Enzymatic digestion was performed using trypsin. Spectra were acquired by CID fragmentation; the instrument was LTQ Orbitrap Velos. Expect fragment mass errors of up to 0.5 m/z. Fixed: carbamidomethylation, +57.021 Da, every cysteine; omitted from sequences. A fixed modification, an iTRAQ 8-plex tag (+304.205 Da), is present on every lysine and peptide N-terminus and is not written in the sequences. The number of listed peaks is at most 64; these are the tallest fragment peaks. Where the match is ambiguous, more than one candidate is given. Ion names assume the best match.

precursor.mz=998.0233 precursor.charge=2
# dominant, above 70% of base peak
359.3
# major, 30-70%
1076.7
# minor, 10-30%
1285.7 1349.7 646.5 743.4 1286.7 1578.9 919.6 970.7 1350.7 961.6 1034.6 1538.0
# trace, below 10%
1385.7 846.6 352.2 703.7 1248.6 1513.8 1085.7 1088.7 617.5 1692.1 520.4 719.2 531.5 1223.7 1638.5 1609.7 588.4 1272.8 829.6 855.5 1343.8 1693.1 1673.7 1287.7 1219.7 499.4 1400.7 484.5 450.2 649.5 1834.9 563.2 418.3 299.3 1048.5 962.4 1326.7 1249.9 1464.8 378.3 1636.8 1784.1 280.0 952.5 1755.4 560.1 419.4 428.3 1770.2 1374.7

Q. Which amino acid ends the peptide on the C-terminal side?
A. The residue is arginine (R).

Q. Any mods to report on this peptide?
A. Yes. The peptide carries the following: oxidation on M8.

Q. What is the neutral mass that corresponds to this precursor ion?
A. 1994.032 Da, i.e. (m/z − 1.00728) × 2.

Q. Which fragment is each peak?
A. 359.3 y3 +IAR, 588.4 y5 +ND, 919.6 y8 +M[Oxidation]LA, 1034.6 y9 +D, 1248.6 y11 +VD, 1349.7 y12 +T, 1464.8 y13 +D, 418.3 b1 +L, 531.5 b2 +L, 646.5 b3 +D, 846.6 b5 +TV, 961.6 b6 +D, 1076.7 b7 +D, 1223.7 b8 +M[Oxidation], 1636.8 b12, 829.6 b5-17, 962.4 b6 M+1, 1350.7 y12 M+1

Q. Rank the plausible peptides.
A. LLDTVDDM[Oxidation]LANDIAR [99%]

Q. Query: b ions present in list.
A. b1, b2, b3, b5, b6, b7, b8 and b12.

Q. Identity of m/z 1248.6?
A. That's y11 at m/z 1248.6, in other words the last 11 residues (VDDMLANDIAR), charge 1+.

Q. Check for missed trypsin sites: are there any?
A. The peptide contains none.